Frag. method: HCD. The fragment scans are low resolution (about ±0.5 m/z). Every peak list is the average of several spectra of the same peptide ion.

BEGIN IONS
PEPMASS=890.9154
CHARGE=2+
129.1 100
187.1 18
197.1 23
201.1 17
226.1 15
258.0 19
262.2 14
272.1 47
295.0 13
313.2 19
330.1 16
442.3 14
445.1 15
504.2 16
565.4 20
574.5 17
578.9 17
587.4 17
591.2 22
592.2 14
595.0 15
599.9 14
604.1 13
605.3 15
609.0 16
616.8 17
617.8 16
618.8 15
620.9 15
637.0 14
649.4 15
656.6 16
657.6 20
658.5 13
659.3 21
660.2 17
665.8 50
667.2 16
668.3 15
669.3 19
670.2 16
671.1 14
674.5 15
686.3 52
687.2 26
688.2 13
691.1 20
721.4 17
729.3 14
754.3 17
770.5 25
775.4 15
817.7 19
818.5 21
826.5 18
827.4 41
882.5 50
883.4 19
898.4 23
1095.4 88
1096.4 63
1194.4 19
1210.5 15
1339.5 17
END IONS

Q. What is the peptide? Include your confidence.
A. KLAEEDPDEYSNKDK (99%)

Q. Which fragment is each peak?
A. 129.1 [y1-18]; 262.2 [y2]; 313.2 [b3]; 442.3 [b4]; 504.2 [y4]; 591.2 [y5]; 669.3 [b6-17]; 686.3 [b6]; 687.2 [b6 13C]; 754.3 [y6]; 770.5 [y13(2+)]; 883.4 [y7]; 898.4 [b8]; 1095.4 [y9]; 1096.4 [y9 13C]; 1210.5 [y10]; 1339.5 [y11]

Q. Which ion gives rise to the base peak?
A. That's y1-18 at m/z 129.1, in other words the last residue (K), charge 1+ after loss of water.